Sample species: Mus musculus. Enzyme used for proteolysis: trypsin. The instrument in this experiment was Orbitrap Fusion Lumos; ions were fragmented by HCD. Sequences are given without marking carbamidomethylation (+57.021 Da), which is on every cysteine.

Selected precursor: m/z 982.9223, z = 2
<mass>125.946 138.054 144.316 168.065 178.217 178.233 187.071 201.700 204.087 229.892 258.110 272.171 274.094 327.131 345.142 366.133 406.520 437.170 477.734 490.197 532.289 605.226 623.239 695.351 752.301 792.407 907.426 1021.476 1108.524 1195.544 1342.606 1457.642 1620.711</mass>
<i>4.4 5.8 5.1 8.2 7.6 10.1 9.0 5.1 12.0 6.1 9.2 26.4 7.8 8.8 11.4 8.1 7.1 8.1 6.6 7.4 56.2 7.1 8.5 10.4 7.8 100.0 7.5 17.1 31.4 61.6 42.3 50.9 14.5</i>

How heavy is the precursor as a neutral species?
(m/z − 1.00728) × 2 = 1963.830 Da.

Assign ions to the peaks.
{"792.407": "y6", "1195.544": "y10", "532.289": "y4", "1457.642": "y12", "1342.606": "y11", "1108.524": "y9", "272.171": "y2", "1021.476": "y8", "1620.711": "y13", "345.142": "b4", "695.351": "y5", "258.110": "b3", "187.071": "b2", "327.131": "b4-18", "623.239": "b6", "437.170": "int. DASY", "366.133": "int. SYD", "752.301": "b7-18", "907.426": "y7", "490.197": "b5-18", "605.226": "b6-18"}

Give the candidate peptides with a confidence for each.
ADASYDFSSNDPYPYPR [0.99]

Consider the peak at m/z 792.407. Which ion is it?
The peak at m/z 792.407 is y6: the last 6 residues (PYPYPR), charge 1+.

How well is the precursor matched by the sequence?
+3.9 ppm, based on a calculated m/z of 982.9185.

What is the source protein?
Neuroendocrine convertase 2 (Pcsk2, P21661), residues 182 to 198.